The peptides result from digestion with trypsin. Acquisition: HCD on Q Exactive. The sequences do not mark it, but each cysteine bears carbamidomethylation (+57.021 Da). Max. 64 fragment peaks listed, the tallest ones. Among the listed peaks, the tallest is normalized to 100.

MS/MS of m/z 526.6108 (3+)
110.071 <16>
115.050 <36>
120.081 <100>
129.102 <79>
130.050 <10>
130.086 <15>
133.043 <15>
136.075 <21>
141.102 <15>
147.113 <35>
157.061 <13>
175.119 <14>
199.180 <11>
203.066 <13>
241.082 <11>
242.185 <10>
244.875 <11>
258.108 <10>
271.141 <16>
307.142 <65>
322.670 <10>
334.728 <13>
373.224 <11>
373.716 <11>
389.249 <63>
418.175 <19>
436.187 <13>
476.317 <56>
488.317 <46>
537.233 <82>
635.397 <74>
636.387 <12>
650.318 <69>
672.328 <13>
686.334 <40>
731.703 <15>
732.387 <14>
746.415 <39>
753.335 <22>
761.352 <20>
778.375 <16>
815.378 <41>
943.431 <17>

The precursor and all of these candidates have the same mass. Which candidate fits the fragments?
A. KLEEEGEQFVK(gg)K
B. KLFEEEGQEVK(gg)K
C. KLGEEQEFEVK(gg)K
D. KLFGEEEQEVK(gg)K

A: KLEEEGEQFVK(gg)K. b and y ion matches: 7 for A, 4 for B, 4 for C and 4 for D.

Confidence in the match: almost certain, 99%
Peaks accounted for: 120.081 [F immonium], 129.102 [y1-H2O], 130.086 [y1-NH3], 147.113 [y1], 242.185 [b2], 258.108 [internal-EQ], 373.716 [y5-NH3(2+)], 389.249 [y2], 488.317 [y3], 686.334 [b6], 746.415 [y5-NH3], 815.378 [b7], 943.431 [b8]